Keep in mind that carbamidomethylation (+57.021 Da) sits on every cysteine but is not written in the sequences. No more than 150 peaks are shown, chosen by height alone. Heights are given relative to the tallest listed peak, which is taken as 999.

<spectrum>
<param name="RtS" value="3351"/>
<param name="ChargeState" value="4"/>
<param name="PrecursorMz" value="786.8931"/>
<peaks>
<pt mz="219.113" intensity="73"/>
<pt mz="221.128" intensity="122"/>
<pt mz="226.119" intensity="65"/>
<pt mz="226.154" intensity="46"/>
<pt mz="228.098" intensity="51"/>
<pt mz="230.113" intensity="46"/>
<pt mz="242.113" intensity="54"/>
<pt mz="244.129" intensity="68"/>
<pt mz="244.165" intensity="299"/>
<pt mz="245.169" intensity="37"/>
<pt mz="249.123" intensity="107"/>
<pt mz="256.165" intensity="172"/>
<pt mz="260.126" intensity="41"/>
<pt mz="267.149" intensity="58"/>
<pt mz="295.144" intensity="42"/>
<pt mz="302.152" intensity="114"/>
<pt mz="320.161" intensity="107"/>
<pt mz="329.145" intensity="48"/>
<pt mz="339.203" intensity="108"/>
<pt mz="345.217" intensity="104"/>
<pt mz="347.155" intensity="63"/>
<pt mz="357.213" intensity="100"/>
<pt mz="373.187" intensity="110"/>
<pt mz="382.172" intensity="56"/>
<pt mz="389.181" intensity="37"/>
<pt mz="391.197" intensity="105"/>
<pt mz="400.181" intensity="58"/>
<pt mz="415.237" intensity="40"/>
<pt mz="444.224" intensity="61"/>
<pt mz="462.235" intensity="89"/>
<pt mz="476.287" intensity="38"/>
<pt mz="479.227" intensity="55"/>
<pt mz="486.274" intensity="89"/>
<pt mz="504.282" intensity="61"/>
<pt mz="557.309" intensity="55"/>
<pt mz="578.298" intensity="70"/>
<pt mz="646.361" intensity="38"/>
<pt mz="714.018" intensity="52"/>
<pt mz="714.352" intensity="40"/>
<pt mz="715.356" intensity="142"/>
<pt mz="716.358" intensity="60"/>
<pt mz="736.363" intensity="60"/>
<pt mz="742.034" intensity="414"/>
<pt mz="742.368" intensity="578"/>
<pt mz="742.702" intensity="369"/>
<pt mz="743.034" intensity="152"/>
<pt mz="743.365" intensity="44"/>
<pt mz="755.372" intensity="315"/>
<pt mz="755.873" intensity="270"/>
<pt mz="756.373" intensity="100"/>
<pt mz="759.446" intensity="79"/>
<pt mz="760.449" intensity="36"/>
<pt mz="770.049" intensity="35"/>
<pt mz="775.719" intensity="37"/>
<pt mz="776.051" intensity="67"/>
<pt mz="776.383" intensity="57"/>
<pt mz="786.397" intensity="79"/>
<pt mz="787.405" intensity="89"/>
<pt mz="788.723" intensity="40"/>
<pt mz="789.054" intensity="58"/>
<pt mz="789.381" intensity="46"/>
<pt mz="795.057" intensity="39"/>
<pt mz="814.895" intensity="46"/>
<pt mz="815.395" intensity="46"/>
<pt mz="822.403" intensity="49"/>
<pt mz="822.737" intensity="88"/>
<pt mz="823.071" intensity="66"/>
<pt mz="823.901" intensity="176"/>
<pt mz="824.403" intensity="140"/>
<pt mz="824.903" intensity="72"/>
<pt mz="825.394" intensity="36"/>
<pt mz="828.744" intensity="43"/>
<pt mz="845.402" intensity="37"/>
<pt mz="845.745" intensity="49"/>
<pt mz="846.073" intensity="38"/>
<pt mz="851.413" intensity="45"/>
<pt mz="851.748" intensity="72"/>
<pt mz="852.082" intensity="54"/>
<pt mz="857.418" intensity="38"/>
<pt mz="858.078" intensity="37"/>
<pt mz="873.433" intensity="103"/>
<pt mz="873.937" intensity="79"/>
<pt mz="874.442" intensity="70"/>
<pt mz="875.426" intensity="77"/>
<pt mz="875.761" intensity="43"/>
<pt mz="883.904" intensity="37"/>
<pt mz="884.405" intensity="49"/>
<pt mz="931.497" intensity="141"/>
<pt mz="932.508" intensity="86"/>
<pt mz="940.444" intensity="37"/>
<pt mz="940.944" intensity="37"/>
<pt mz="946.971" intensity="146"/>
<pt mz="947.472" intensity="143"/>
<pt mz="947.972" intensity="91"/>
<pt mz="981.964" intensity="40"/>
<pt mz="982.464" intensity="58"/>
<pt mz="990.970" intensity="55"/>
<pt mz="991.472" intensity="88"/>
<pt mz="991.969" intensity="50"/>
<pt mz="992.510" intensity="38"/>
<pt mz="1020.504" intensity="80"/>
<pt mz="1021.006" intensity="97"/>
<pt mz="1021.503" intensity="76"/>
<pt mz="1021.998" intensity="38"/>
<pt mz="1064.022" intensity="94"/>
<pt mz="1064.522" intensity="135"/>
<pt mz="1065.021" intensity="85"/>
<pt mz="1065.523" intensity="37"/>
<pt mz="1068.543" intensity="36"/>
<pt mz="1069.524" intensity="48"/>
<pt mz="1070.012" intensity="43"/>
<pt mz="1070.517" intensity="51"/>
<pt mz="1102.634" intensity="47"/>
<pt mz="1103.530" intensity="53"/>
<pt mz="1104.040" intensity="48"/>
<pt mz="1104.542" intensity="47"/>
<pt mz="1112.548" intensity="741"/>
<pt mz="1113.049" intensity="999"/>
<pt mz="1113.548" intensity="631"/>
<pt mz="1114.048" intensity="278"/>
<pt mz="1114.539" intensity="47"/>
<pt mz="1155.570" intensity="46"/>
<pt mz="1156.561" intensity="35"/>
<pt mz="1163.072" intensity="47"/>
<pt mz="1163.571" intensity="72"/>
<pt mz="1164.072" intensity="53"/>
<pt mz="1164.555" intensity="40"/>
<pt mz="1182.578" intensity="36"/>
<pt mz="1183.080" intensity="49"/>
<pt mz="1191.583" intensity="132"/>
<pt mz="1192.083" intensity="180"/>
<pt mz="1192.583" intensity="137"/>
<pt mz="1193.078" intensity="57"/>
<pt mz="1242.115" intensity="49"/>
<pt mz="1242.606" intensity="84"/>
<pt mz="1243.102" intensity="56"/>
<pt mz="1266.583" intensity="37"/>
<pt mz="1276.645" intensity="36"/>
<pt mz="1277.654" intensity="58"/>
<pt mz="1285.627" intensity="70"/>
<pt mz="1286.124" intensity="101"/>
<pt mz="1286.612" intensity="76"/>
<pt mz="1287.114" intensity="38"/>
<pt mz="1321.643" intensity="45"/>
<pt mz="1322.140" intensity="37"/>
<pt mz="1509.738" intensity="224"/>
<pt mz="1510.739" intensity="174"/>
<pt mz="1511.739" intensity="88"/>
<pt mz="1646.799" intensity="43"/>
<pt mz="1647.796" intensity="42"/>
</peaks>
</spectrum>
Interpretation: IAATFASTGTPSFFVHPGEASHGDLGMITPK (99%)
Modified residues: none
Monoisotopic mass: 3143.5386 Da
Neutral mass: 3143.543 Da
Ions assigned: 219.11 FA internal, 221.13 TF-CO internal, 226.12 AAT-H2O internal, 226.15 y2-H2O, 242.11 AST-H2O internal, 244.13 AAT internal, 244.17 y2, 245.17 y2 isotope, 249.12 TF internal, 256.17 b3, 260.13 AST internal, 267.15 FF-CO internal, 295.14 FF internal, 302.15 LGM internal, 320.16 ATF internal, 339.20 b4-H2O, 345.22 y3, 347.16 STGT internal, 357.21 b4, 382.17 SFF internal, 391.20 AATF internal, 415.24 LGMI internal, 476.29 a5, 479.23 PSFF internal, 486.27 b5-H2O, 504.28 b5, 557.31 b6-H2O, 578.30 y11^2, 646.36 y6, 715.36 PSFFVH internal, 716.36 PSFFVH internal isotope, 742.03 y21^3, 742.37 y21^3 isotope, 742.70 y21^3 2nd isotope, 743.03 y21^3 3rd isotope, 755.37 y15^2, 755.87 y15^2 isotope, 756.37 y15^2 2nd isotope, 759.45 y7, 760.45 y7 isotope, 775.72 y22^3, 776.05 y22^3 isotope, 776.38 y22^3 2nd isotope, 814.90 y16-H2O^2, 815.40 y16-H2O^2 isotope, 823.90 y16^2, 824.40 y16^2 isotope, 824.90 y16^2 2nd isotope, 825.39 y16^2 3rd isotope, 857.42 y25^3, 873.43 y17^2, 873.94 y17^2 isotope, 874.44 y17^2 2nd isotope, 931.50 y9, 932.51 y9 isotope, 946.97 y18^2, 947.47 y18^2 isotope, 947.97 y18^2 2nd isotope, 1020.50 y19^2, 1021.01 y19^2 isotope, 1021.50 y19^2 2nd isotope, 1022.00 y19^2 3rd isotope, 1064.02 y20^2, 1064.52 y20^2 isotope, 1065.02 y20^2 2nd isotope, 1065.52 y20^2 3rd isotope, 1068.54 y10, 1112.55 y21^2, 1113.05 y21^2 isotope, 1113.55 y21^2 2nd isotope, 1114.05 y21^2 3rd isotope, 1163.07 y22^2, 1163.57 y22^2 isotope, 1164.07 y22^2 2nd isotope, 1164.56 y22^2 3rd isotope, 1182.58 y23-H2O^2, 1183.08 y23-H2O^2 isotope, 1191.58 y23^2, 1192.08 y23^2 isotope, 1192.58 y23^2 2nd isotope, 1193.08 y23^2 3rd isotope, 1242.12 y24^2, 1242.61 y24^2 isotope, 1243.10 y24^2 2nd isotope, 1285.63 y25^2, 1286.12 y25^2 isotope, 1286.61 y25^2 2nd isotope, 1287.11 y25^2 3rd isotope, 1509.74 y15, 1510.74 y15 isotope, 1511.74 y15 2nd isotope, 1646.80 y16, 1647.80 y16 isotope

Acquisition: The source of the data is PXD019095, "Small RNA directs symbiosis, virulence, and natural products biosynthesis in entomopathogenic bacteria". In terms of species, the sample is from Photorhabdus laumondii. Protease: trypsin. MS used: Q Exactive.